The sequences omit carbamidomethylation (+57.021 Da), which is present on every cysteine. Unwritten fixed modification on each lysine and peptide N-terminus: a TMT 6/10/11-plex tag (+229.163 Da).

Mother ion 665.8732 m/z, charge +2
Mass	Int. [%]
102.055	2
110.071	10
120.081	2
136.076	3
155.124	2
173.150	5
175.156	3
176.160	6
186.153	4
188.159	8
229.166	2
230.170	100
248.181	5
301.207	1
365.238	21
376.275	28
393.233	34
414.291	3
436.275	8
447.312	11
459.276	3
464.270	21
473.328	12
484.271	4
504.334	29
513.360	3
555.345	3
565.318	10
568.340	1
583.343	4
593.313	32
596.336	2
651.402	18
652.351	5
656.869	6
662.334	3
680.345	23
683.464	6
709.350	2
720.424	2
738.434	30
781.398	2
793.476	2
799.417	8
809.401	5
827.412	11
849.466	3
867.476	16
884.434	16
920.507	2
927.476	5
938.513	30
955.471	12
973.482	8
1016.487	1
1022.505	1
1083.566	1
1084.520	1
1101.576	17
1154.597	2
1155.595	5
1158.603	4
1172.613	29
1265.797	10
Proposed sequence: YAESFGAK
Match confidence: almost certain, 99%
Chemical formula: C56[13C]8H97N11[15N]2O17
Bonds covered: 7 of 7
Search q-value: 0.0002
Ions assigned: 230.170 -> whole tag; 393.233 -> b1+; 593.313 -> b3+; 738.434 -> y5+; 938.513 -> y7+; 504.334 -> y3+; 376.275 -> y1+; 680.345 -> b4+; 365.238 -> a1+; 464.270 -> b2+; 651.402 -> y4+; 884.434 -> b6+; 867.476 -> y6+; 955.471 -> b7+; 827.412 -> b5+; 447.312 -> y2+; 565.318 -> a3+; 799.417 -> a5+; 436.275 -> a2+; 656.869 -> precursor-H2O++; 652.351 -> a4+; 927.476 -> a7+; 809.401 -> b5-H2O+; 662.334 -> b4-H2O+; 849.466 -> y6-H2O+; 136.076 -> Y immonium; 120.081 -> F immonium; 720.424 -> y5-H2O+; 102.055 -> E immonium; 920.507 -> y7-H2O+

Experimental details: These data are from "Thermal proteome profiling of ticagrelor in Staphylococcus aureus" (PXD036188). Sample origin: Staphylococcus aureus. Sample conditions: tmt mix: ticagrelor doses and temperatures (2D thermal proteome profiling). The protease used was trypsin. The experiment used Q Exactive as its mass spectrometer.